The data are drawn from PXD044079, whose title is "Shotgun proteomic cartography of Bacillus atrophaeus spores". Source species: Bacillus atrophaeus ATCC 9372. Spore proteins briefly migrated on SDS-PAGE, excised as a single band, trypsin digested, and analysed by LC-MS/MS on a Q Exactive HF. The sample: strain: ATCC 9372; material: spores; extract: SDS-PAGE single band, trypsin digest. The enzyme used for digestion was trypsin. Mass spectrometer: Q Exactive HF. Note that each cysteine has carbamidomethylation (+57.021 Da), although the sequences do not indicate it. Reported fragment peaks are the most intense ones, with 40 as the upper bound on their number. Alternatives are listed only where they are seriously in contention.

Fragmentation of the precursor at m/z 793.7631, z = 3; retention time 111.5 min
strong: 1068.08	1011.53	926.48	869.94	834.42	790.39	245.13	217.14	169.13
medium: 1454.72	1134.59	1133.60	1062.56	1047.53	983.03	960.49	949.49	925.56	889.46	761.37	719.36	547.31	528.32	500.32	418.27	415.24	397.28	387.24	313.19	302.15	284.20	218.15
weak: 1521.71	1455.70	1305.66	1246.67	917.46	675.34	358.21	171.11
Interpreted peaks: 171.11 -> LG internal; 217.14 -> a2; 218.15 -> y2; 245.13 -> b2; 284.20 -> LGI internal; 302.15 -> MLG internal; 358.21 -> b3; 387.24 -> a4; 397.28 -> LGIL internal; 415.24 -> b4; 418.27 -> y4; 500.32 -> a5; 528.32 -> b5; 547.31 -> y5; 719.36 -> y7; 790.39 -> y8; 834.42 -> y16++; 869.94 -> y17++; 889.46 -> y9; 917.46 -> y18-H2O++; 925.56 -> b9; 926.48 -> y18++; 960.49 -> y10; 983.03 -> y19++; 1011.53 -> y20++; 1047.53 -> y11; 1068.08 -> y21++; 1133.60 -> y22++; 1454.72 -> y14
Top candidate: LMLGILAGRPFYSAVAGDESIAK
P(correct): 99%
Alternatives: none close
Modified residues: none; Molecular formula: C108H175N27O31S; Calculated mass: 2378.2668 Da; Share of listed intensity explained: 84%; Cleavages seen: 16 of 22; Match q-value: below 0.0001; Measured neutral mass: 2378.267 Da; Stretches of unproven order: G8-R9, P10-Y12, G17-D18, S20-I21, A22-K23